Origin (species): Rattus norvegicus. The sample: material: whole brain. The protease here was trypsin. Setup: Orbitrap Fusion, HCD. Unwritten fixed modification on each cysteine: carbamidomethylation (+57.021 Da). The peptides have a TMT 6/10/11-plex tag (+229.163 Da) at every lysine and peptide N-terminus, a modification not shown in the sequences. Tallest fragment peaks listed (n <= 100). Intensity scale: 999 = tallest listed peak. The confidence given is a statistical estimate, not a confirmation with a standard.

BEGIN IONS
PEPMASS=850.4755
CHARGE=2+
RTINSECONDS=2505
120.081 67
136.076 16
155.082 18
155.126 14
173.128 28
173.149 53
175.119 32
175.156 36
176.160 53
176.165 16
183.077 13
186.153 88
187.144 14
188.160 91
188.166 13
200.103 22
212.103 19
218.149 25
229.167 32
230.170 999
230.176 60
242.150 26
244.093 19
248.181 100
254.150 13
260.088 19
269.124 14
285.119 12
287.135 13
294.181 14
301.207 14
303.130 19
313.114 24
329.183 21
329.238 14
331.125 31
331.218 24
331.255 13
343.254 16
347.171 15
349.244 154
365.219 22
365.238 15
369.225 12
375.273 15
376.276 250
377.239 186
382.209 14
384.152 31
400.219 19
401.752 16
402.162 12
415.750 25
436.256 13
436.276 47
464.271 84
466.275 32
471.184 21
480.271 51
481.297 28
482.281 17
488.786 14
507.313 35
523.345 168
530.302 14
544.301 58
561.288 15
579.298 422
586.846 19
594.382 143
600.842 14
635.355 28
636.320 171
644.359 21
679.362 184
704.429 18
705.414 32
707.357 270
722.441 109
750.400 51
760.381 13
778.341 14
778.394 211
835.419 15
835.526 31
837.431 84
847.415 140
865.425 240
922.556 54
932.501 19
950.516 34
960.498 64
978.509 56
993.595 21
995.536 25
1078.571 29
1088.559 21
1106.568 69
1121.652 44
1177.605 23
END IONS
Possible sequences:
1) FSDGAASIQAFK	high
Formula: C72[13C]8H124N16[15N]2O22
Calculated monoisotopic mass: 1698.9347 Da
Mass error: +1.0 ppm
Intensity explained: 76%
Bond coverage: 11 of 11
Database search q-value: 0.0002
Peak assignments: 120.08 imm F; 200.10 int(QA); 230.17 cleaved tag; 242.15 int(IQ); 244.09 int(DGA); 260.09 int(SDG); 287.14 int(GAAS); 329.18 int(SIQ); 331.13 int(SDGA); 347.17 int(QAF); 349.24 a(1); 376.28 y(1); 377.24 b(1); 400.22 int(ASIQ); 436.28 a(2); 464.27 b(2); 488.79 y(7)-NH3(2+); 523.35 y(2); 561.29 b(3)-H2O; 579.30 b(3); 594.38 y(3); 636.32 b(4); 679.36 a(5); 704.43 y(4)-H2O; 705.41 y(4)-NH3; 707.36 b(5); 722.44 y(4); 750.40 a(6); 760.38 b(6)-H2O; 778.39 b(6); 835.53 y(5); 837.43 a(7); 847.42 b(7)-H2O; 865.43 b(7); 922.56 y(6); 950.52 a(8); 960.50 b(8)-H2O; 978.51 b(8); 993.60 y(7); 1078.57 a(9); 1088.56 b(9)-H2O; 1106.57 b(9); 1121.65 y(9); 1177.61 b(10)